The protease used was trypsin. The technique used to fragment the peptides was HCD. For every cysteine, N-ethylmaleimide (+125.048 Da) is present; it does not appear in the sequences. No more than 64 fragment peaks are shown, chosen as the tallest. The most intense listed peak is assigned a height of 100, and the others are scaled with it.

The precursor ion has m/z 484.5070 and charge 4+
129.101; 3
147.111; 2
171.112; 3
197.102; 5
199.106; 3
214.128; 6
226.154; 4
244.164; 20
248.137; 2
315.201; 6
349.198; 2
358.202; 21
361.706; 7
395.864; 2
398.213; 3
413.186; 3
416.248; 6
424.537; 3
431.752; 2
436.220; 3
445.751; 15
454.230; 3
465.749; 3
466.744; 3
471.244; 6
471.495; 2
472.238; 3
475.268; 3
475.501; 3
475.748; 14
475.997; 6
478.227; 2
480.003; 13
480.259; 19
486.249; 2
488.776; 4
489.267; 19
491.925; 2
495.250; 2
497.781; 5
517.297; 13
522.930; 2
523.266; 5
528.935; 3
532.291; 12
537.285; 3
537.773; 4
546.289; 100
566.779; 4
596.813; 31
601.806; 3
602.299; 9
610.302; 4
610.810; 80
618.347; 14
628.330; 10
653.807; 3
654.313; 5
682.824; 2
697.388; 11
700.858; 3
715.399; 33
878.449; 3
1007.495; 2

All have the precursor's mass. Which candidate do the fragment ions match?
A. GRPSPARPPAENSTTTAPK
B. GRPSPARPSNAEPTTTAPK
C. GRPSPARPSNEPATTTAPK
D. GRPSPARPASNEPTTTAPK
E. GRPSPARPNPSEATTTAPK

It is D, GRPSPARPASNEPTTTAPK.

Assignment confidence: 99%
Peak annotations:
147.111: y1
244.164: y2
315.201: y3
416.248: y4
517.297: y5
618.347: y6
715.399: y7
358.202: y7 2+
523.266: y10 2+
214.128: b2
398.213: b4
248.137: b5 2+
361.706: b7 2+
445.751: b9 2+
489.267: b10 2+
546.289: b11 2+
610.810: b12 2+
129.101: y1-H2O
226.154: y2-H2O
697.388: y7-H2O
349.198: y7-H2O 2+
197.102: b2-NH3
537.285: b11-H2O 2+
537.773: b11-NH3 2+
601.806: b12-H2O 2+
602.299: b12-NH3 2+
700.858: b14-H2O 2+
480.003: precursor-H2O 4+
171.112: int. PT-CO
199.106: int. PT
472.238: int. PTTTA
480.259: precursor-H2O 4+ isotope